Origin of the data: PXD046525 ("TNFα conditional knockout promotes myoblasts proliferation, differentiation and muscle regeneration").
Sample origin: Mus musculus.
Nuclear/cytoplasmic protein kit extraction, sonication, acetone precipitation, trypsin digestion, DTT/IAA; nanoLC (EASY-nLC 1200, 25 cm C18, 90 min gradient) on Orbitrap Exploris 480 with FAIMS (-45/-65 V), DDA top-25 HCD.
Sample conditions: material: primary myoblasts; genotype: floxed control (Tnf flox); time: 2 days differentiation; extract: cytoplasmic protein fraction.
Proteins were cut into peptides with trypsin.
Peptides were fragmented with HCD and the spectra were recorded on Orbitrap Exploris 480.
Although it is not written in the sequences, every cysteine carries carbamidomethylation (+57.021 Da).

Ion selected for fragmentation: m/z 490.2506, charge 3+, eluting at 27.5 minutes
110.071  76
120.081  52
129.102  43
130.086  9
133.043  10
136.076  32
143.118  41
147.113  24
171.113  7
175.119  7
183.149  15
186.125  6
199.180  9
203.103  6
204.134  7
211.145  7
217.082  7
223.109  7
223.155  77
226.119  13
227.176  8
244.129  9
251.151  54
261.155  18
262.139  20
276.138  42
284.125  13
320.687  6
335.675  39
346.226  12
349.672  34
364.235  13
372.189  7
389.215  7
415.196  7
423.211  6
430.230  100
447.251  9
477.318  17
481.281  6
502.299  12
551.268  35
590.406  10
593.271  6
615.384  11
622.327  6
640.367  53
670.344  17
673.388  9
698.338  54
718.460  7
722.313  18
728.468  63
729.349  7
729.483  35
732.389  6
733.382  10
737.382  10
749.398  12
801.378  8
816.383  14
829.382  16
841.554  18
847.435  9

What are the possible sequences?
RHEQFMPIPADK (confidence 99%)

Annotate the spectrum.
147.113: y1
262.139: y2
430.230: y4
640.367: y6
320.687: y6++
423.211: b3
551.268: b4
276.138: b4++
698.338: b5
349.672: b5++
829.382: b6
415.196: b6++
129.102: y1-H2O
130.086: y1-NH3
244.129: y2-H2O
203.103: b3-H2O++
670.344: a5
801.378: a6
183.149: int. PI-CO
211.145: int. PI
284.125: int. PAD
110.071: H immonium
120.081: F immonium

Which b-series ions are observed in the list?
b3, b4, b5 and b6.